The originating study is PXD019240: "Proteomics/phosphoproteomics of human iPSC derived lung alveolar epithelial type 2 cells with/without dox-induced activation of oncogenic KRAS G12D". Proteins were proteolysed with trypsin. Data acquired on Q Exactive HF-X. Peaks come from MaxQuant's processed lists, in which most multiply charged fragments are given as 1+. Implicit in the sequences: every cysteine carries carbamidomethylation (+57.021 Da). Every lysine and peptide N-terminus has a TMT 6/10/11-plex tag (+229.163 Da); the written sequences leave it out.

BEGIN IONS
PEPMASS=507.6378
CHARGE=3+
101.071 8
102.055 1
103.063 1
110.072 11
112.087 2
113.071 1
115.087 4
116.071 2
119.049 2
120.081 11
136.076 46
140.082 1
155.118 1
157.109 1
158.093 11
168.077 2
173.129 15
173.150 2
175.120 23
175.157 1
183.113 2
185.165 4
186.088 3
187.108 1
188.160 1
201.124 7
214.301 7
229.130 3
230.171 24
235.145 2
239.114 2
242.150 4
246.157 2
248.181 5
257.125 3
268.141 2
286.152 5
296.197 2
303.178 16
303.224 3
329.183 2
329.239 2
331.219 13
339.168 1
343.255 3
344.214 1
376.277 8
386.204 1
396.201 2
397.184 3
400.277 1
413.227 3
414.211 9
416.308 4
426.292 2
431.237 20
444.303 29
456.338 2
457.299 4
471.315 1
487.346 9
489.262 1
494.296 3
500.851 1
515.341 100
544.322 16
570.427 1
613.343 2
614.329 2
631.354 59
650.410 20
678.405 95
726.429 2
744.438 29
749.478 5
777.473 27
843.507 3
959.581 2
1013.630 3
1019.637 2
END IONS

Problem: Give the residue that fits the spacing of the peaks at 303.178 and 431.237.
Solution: With a residue mass of 128.059, glutamine (Q) matches the gap of 128.059.

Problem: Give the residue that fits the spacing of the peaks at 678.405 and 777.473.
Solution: The difference is 99.068, which corresponds to valine (V), residue mass 99.068.

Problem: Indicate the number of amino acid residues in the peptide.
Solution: It has 12 residues.

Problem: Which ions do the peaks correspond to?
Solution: [(101.071, "immonium Q"), (112.087, "immonium R-NH3"), (136.076, "immonium Y"), (157.109, "y1-H2O"), (158.093, "y1-NH3"), (173.129, "int IS-CO"), (175.120, "y1"), (183.113, "int IS-H2O"), (186.088, "int QG"), (201.124, "int IS"), (229.130, "y2-NH3"), (230.171, "tag ion"), (242.150, "int LQ"), (246.157, "y2"), (257.125, "int QGA"), (286.152, "y3-NH3"), (303.178, "y3"), (303.224, "a1"), (329.183, "int SLQ"), (331.219, "b1"), (386.204, "int SLQG"), (413.227, "y4-H2O"), (414.211, "y4-NH3"), (416.308, "a2"), (426.292, "b2-H2O"), (431.237, "y4"), (444.303, "b2"), (487.346, "a3"), (515.341, "b3"), (544.322, "y5"), (613.343, "y6-H2O"), (614.329, "y6-NH3"), (631.354, "y6"), (650.410, "a4"), (678.405, "b4"), (726.429, "y7-H2O"), (744.438, "y7"), (749.478, "a5"), (777.473, "b5"), (843.507, "y8"), (959.581, "b7-H2O")]

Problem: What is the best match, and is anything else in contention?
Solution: TLAYVISLQGAR - 0.99

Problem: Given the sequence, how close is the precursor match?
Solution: Theoretical m/z = 507.6381, thus error = -0.6 ppm.

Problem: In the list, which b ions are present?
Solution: b1, b2, b3, b4 and b5.

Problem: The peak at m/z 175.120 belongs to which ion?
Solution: Peak at m/z 175.120, assigned y1: the last residue (R), charge 1+.